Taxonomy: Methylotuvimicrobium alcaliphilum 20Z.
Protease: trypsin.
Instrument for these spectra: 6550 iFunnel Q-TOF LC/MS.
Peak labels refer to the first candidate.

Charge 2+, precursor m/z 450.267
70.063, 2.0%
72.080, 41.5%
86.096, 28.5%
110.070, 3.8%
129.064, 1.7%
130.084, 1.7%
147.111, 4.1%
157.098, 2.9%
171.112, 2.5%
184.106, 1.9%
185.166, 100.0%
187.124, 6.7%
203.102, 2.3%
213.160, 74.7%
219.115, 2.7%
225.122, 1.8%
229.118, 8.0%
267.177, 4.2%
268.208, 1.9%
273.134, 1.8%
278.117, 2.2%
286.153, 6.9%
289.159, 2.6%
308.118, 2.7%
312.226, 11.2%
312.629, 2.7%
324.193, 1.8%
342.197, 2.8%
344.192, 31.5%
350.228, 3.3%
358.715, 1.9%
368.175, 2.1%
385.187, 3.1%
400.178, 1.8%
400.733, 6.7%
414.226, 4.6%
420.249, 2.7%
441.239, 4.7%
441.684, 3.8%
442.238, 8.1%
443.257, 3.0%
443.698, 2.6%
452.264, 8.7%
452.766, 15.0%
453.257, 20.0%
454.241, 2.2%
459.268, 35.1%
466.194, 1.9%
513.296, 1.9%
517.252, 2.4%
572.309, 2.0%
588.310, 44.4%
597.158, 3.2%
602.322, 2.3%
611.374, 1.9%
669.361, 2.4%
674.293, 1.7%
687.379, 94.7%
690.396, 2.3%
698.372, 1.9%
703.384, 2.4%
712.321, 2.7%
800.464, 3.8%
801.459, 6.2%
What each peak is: Imm-V 72.080, Imm-L/I 86.096, internal GI 171.112, a2 185.166, b2 213.160, internal VE 229.118, y2 289.159, b3 312.226, y6++ 344.192, y7++ 400.733, y4-NH3 442.238, y4 459.268, y5 588.310, b6 611.374, y6-H2O 669.361, y6 687.379, y7 800.464
Call: VLVEGINR
How sure: 99%
Modifications: none | Monoisotopic mass: 898.5236 Da | Explained intensity: 75% | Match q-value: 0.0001 | From protein: Large ribosomal subunit protein uL24 (rplX, G4STK7) | Protein's organism: Methylotuvimicrobium alcaliphilum | Residues the ladder does not order: G5-I6, N7-R8